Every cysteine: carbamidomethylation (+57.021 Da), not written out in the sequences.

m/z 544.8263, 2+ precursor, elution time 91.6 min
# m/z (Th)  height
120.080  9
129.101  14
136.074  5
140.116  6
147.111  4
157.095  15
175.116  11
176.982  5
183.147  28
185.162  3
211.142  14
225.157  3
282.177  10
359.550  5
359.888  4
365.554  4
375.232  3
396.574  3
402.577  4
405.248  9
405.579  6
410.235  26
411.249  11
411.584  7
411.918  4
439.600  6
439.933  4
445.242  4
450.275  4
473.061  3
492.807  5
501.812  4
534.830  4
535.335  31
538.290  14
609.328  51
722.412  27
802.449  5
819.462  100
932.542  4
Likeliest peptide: GVIPLAYSIR
Probability correct: 99%
PTMs: none
Molecular formula: C51H85N13O13
Calculated monoisotopic mass: 1087.6390 Da
Share of listed intensity explained: 68%
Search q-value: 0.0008
Matched peaks: 129.101 -> a2+, 136.074 -> imm Y, 157.095 -> b2+, 175.116 -> y1+, 183.147 -> internal IP-CO, 211.142 -> internal IP, 282.177 -> internal PLA, 375.232 -> y3+, 410.235 -> y7++, 445.242 -> internal PLAY, 538.290 -> y4+, 609.328 -> y5+, 722.412 -> y6+, 819.462 -> y7+, 932.542 -> y8+

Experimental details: Sample details: organism: Nicotiana benthamiana. Protease: trypsin. MS instrument: Orbitrap Exploris 480 | fragmentation: HCD.